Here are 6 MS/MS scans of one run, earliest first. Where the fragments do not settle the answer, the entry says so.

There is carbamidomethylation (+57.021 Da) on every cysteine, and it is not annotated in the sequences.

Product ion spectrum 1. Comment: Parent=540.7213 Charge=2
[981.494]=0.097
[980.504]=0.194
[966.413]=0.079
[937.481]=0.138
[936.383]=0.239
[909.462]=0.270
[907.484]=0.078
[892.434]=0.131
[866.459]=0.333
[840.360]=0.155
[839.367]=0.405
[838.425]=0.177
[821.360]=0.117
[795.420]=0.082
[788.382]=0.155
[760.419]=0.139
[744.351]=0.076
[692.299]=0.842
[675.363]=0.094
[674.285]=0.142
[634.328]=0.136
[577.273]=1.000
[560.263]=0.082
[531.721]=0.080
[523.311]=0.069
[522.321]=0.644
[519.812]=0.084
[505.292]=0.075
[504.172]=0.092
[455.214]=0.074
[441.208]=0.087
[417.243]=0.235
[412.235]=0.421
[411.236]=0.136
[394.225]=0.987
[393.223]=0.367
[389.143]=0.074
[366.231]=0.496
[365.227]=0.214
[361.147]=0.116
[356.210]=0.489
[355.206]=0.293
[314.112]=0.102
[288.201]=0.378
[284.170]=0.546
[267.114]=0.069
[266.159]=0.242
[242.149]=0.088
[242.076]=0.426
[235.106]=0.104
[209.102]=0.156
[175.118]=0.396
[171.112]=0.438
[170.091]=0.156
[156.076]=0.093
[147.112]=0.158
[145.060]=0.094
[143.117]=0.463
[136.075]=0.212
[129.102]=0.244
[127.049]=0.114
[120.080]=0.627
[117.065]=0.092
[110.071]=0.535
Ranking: {"GSD(-h2o)FDCELR": "highly likely"}
Modified residues: dehydration on D3
Error: -5.7 ppm
Bond coverage: 7 of 8
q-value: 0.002
Organism: Homo sapiens
Order not shown by the fragments: G1-S2
Interpreted peaks:
ion	m/z
a2	117.065
Imm-F	120.080
b2-H2O	127.049
b2	145.060
y1	175.118
b3	242.076
y2	288.201
a4	361.147
b4	389.143
y3	417.243
b5	504.172
precursor-H2O^2	531.721
y4	577.273
y5-H2O	674.285
y5	692.299
y6-H2O	821.360
y6	839.367
y7	936.383

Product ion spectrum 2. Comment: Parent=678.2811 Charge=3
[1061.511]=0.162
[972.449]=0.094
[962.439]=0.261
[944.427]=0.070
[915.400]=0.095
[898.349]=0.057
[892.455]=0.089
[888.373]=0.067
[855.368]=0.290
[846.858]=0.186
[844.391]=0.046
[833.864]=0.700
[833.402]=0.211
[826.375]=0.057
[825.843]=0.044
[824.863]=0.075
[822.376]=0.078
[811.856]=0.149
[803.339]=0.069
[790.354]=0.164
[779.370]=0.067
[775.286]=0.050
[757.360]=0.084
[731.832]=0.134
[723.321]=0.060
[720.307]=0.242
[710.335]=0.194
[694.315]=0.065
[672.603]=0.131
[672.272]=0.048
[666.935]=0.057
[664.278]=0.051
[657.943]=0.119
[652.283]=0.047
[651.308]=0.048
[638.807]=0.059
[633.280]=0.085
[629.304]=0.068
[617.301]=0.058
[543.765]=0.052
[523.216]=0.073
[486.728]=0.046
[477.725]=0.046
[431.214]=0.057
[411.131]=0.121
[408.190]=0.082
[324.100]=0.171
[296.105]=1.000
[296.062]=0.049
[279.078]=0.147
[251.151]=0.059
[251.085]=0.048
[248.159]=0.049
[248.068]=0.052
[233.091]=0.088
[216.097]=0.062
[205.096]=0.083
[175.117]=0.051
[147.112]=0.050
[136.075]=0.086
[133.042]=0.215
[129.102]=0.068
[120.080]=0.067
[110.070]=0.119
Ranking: no reliable match

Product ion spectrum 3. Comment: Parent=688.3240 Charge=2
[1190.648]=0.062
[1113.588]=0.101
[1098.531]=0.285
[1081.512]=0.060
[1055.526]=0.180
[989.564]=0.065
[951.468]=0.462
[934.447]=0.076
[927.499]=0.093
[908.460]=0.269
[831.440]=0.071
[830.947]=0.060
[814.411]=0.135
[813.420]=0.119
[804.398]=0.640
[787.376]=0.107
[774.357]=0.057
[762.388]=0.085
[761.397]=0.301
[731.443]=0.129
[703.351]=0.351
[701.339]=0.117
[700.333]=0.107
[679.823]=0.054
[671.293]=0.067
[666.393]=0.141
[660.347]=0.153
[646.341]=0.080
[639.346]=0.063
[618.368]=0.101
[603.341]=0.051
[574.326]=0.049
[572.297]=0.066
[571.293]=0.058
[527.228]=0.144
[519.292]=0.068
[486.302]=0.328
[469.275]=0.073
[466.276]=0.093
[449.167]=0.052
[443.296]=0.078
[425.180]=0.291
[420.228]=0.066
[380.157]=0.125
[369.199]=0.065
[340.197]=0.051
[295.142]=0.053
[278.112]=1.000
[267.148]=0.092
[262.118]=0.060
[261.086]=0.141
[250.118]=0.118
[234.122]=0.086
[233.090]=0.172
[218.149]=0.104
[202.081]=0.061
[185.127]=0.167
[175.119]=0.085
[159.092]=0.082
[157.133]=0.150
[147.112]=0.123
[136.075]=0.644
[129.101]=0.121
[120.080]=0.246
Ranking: {"YNFFTGCPK(carb)AK": "highly likely"}
Modified residues: carbamylation on K9
Error: -4.1 ppm
Bond coverage: 7 of 10
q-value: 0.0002
Organism: Homo sapiens
Order not shown by the fragments: Y1-N2, G6-C7, P8-K9
Interpreted peaks:
ion	m/z
Imm-F	120.080
y1-H2O	129.101
Imm-Y	136.075
y1	147.112
y2	218.149
internal NF-CO	234.122
a2	250.118
b2-NH3	261.086
internal NF	262.118
internal FF-CO	267.148
b2	278.112
internal FF	295.142
internal PK(carb)A	340.197
b3	425.180
y4-NH3	469.275
y4	486.302
y6	703.351
y7-NH3	787.376
y7	804.398
y8-NH3	934.447
y8	951.468
y9-NH3	1081.512
y9	1098.531

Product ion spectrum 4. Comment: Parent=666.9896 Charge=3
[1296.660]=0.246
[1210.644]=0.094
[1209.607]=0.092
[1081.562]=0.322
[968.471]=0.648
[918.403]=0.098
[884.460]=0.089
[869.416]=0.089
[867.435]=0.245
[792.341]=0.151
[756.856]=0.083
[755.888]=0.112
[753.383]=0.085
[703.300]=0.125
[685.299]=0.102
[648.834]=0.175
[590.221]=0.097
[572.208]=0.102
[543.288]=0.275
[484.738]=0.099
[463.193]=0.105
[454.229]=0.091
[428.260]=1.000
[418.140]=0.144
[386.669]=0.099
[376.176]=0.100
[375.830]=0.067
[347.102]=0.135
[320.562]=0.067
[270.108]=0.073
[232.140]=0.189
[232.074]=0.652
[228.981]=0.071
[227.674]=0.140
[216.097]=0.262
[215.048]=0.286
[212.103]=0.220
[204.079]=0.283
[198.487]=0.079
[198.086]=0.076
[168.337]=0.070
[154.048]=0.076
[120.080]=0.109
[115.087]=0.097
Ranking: {"ACADATLSQITNN(-nh3)IDPVGR": "about even", "ACADATLSQITN(-nh3)NIDPVGR": "less likely"}
Interpreted peaks (top candidate):
ion	m/z
internal SQ-H2O	198.086
a2	204.079
internal SQ	216.097
b2	232.074
y2	232.140
internal CAD	347.102
b4	418.140
y4	428.260
y9^2	484.738
y5	543.288
b6-H2O	572.208
b6	590.221
y12^2	648.834
b7-H2O	685.299
b7	703.300
y7	753.383
y14^2	755.888
y8	867.435
y17^2	884.460
b9	918.403
y9	968.471
y10	1081.562
y11	1209.607
y12	1296.660

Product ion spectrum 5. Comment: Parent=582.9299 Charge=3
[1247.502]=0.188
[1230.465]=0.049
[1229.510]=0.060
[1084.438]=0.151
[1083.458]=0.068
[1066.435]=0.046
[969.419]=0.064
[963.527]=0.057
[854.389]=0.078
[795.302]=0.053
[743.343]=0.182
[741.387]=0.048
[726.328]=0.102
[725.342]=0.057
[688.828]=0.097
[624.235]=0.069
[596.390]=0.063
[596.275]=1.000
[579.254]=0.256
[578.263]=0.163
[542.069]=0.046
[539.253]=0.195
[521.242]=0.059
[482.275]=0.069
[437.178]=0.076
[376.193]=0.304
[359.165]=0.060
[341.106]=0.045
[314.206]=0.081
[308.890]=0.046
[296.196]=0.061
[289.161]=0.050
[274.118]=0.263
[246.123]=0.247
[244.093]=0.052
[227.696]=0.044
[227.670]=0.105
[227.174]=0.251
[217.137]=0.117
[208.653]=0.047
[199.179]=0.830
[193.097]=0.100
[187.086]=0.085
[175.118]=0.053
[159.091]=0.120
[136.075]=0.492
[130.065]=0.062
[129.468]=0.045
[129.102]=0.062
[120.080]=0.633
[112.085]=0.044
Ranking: {"LISWYDN(-nh3)EFGYSNR": "more likely than not"}
Interpreted peaks:
ion	m/z
Imm-R-NH3	112.085
Imm-F	120.080
Imm-Y	136.075
Imm-W	159.091
y1	175.118
a2	199.179
b2	227.174
internal SW-CO	246.123
internal SW	274.118
y2	289.161
b3-H2O	296.196
b3	314.206
y3-NH3	359.165
y3	376.193
internal SWY	437.178
b4-H2O	482.275
y4-H2O	521.242
y4	539.253
y5-H2O	578.263
y5-NH3	579.254
y5	596.275
y6-H2O	725.342
y6-NH3	726.328
y6	743.343
y7-H2O	854.389
y8	969.419
y9-H2O	1066.435
y9	1084.438
y10-NH3	1230.465
y10	1247.502

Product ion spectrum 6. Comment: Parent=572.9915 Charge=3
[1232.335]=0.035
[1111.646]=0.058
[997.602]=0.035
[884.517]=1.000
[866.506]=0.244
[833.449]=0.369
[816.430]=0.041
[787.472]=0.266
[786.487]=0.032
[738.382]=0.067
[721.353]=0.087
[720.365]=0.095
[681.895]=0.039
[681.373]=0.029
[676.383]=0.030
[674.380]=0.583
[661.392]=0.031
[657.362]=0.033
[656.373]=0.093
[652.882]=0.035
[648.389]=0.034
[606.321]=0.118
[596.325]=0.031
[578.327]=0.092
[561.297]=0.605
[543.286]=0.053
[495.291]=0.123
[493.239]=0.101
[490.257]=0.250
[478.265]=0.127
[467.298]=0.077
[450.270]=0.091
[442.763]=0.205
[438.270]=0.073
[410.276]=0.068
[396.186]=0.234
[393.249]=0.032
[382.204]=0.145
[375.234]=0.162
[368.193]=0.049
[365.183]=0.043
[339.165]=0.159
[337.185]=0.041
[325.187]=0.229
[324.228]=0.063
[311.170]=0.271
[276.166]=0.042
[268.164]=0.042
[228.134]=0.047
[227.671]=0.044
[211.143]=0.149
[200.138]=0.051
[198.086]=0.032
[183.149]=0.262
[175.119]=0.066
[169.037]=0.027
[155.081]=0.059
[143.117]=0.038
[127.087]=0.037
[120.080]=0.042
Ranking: {"(pyro)-EGGLGPLNIPLLADVTR": "more likely than not"}
Interpreted peaks:
ion	m/z
internal GP-CO	127.087
internal GP	155.081
y1	175.119
internal PL-CO	183.149
a3	198.086
internal LN-CO	200.138
internal PL	211.143
internal LN	228.134
internal LGP	268.164
y2	276.166
a4	311.170
internal IPL	324.228
internal PLN	325.187
b4	339.165
a5	368.193
y3	375.234
b5	396.186
internal PLNI	438.270
y8^2	442.763
y4	490.257
b6	493.239
y5-H2O	543.286
y5	561.297
a7	578.327
b7	606.321
y12-NH3^2	652.882
y6-H2O	656.373
y12^2	661.392
y6	674.380
b8	720.365
y7	787.472
b9-NH3	816.430
b9	833.449
y8-H2O	866.506
y8	884.517
y9	997.602
y10	1111.646

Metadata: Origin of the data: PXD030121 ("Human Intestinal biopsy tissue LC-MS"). Organism of origin: Homo sapiens. Cleaved with trypsin. Spectra were recorded on Orbitrap Exploris 480 using HCD fragmentation.